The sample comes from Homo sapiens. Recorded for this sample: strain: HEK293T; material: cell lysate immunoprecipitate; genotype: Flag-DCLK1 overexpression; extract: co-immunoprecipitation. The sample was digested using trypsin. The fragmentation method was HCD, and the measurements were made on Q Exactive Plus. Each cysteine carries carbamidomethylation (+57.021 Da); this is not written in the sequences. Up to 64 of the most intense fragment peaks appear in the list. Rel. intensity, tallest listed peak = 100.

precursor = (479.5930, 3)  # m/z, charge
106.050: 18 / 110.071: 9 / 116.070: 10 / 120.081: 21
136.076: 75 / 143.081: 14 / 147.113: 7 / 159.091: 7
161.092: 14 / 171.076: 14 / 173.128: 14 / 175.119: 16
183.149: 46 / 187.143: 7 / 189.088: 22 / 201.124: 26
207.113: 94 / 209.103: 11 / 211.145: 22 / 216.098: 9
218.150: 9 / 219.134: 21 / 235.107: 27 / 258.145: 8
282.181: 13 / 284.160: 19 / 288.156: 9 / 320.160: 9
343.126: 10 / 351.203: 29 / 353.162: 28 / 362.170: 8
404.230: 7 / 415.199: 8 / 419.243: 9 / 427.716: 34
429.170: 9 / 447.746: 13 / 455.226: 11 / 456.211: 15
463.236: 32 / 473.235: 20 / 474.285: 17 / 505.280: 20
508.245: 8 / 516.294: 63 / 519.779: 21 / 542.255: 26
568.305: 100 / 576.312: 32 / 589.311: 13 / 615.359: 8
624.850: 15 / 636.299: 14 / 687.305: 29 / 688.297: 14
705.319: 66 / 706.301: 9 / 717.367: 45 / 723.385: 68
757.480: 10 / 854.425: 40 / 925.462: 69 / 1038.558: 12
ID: TSIPIKAICDYR
Assignment confidence: moderate, 70%
Alternative assignments: TSIPIAKICDYR [very weak, 15%]
These differ by one swap of neighbours.
Observed mass: 1435.757 Da
What each peak is, taking the likeliest candidate: Y immonium at 136.08, a2 at 161.09, b2-H2O at 171.08, y1 at 175.12, b2 at 189.09, b3-H2O at 284.16, y7^2 at 463.24, y8^2 at 519.78, y9^2 at 568.31, y10^2 at 624.85, y7 at 925.46, y8 at 1038.56